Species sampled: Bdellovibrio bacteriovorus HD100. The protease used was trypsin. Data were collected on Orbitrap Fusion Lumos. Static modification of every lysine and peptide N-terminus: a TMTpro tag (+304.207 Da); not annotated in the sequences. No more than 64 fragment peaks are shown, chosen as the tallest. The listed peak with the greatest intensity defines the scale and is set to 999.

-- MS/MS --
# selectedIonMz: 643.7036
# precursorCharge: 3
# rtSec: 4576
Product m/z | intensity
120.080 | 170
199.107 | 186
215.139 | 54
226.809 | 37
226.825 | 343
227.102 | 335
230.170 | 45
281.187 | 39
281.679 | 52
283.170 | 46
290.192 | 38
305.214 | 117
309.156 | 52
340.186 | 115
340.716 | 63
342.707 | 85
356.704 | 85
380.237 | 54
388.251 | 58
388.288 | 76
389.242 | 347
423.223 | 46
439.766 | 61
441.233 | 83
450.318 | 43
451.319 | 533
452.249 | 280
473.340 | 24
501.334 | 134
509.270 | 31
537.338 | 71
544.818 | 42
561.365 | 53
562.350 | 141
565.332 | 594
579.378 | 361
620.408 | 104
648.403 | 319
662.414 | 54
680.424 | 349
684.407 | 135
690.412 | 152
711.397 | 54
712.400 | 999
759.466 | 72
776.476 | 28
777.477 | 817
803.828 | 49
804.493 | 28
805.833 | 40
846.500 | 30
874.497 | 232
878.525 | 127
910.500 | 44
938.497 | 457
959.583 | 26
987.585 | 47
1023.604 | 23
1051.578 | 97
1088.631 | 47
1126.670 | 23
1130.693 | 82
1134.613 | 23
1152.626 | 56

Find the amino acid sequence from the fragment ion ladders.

Precursor (3+) at m/z 643.7036: neutral mass 1928.089 Da.

y ions read from the C-terminal end; the starting point is water plus a proton (19.018):
y1 451.319: +432.301 = K(+304.21)
y2 579.378: +128.059 = Q
y3 680.424: +101.046 = T
y4 777.477: +97.053 = P
y5 878.525: +101.048 = T
How far from the last y ion to MH+? 1050.57 = a stretch that the mass alone does not identify

b ions read from the N-terminal end; the starting point is a proton (1.007):
b1 452.249: +451.242 = M(+15.99) with the terminal +304.21
b2 565.332: +113.083 = L/I
b3 712.400: +147.068 = F
b5 938.497: +226.097 = possibly E + P (order not shown)
b6 1051.578: +113.081 = L/I
b7 1152.626: +101.048 = T

Reading, N- to C-terminus: M[+15.9949]LF<gap 226.097>LTPTQK (unresolved stretches are given as masses). Read L as L or I.

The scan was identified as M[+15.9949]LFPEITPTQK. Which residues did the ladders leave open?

Gap 226.097 -> PE (226.095)
The peptide's calculated mass is 1928.094 Da.

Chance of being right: 99%
Annotation: 120.080 [immonium F], 199.107 [internal TP], 215.139 [internal IT], 227.102 [internal PE], 281.679 [y2-NH3 2+], 290.192 [y2 2+], 305.214 [whole tag], 340.186 [internal PEI], 340.716 [y3 2+], 380.237 [y4-H2O 2+], 389.242 [y4 2+], 439.766 [y5 2+], 441.233 [internal PEIT], 451.319 [y1], 452.249 [b1], 501.334 [b2-CH4SO], 537.338 [a2], 561.365 [y2-H2O], 562.350 [y2-NH3], 565.332 [b2], 579.378 [y2], 648.403 [b3-CH4SO], 662.414 [y3-H2O], 680.424 [y3], 684.407 [a3], 712.400 [b3], 759.466 [y4-H2O], 777.477 [y4], 874.497 [b5-CH4SO], 878.525 [y5], 910.500 [a5], 938.497 [b5], 987.585 [b6-CH4SO], 1051.578 [b6], 1088.631 [b7-CH4SO], 1134.613 [b7-H2O], 1152.626 [b7]